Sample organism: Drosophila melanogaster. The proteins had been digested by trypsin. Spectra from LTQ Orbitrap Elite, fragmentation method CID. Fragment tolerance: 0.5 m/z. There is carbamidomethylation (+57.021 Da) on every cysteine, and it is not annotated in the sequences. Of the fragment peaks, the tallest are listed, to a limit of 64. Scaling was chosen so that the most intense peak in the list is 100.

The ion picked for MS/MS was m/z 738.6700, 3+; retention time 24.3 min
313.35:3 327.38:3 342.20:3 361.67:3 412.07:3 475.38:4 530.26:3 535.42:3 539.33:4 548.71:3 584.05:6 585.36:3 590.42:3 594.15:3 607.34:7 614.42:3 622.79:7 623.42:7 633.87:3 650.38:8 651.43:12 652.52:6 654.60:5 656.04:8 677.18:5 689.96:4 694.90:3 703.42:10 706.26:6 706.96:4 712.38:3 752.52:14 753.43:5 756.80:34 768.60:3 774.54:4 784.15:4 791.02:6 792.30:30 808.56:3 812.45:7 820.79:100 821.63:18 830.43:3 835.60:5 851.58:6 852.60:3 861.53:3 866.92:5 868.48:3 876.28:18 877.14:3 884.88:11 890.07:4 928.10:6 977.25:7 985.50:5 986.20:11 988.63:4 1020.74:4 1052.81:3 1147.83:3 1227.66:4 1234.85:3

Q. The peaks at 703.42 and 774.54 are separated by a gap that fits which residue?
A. The residue matching the gap of 71.12 is alanine (A), residue mass 71.04.

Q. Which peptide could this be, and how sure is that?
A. DEDSQGAAPVAANHVATSGSSSR (firm)

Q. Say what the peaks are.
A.
342.20: b3-H2O
703.42: b7
752.52: y8
753.43: y8 iso1
756.80: y16 2+
774.54: b8
792.30: y17 2+
820.79: y18 2+
851.58: y9
852.60: y9 iso1
861.53: b18 2+
884.88: y19 2+
890.07: b19 2+
928.10: y20 2+
988.63: y10
1020.74: b22 2+

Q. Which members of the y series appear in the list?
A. y8, y9, y10, y16, y17, y18, y19 and y20.